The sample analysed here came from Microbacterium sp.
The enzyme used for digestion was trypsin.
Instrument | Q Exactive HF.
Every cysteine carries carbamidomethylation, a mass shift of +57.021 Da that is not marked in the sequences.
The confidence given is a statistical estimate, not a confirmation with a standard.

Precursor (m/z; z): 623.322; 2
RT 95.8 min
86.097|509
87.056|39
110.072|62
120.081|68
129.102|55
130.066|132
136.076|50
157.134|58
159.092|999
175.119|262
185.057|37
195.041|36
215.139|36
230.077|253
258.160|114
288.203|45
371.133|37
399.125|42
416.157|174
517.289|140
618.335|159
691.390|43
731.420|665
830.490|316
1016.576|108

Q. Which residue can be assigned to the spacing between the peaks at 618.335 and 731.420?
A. Gap: 113.085 | Match: leucine or isoleucine (L/I) | Residue mass: 113.084

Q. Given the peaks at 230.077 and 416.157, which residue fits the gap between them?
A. The gap equals 186.080 and corresponds to tryptophan (W), which has a residue mass of 186.079.

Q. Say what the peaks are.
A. 175.12 (y(1)); 517.29 (y(4)); 618.34 (y(5)); 731.42 (y(6)); 830.49 (y(7)); 1016.58 (y(8)); 230.08 (b(2)); 416.16 (b(3)); 399.13 (b(3)-NH3); 215.14 (int. LT); 86.10 (imm. L/I); 87.06 (imm. N); 159.09 (imm. W)

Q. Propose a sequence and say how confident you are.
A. DNWVLTGWVR (prob. 0.99)

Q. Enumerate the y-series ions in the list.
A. y1, y4, y5, y6, y7 and y8.

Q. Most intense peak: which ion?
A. m/z: 159.092 | Ion: imm. W | Description: the immonium ion of tryptophan

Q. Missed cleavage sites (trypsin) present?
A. None were missed.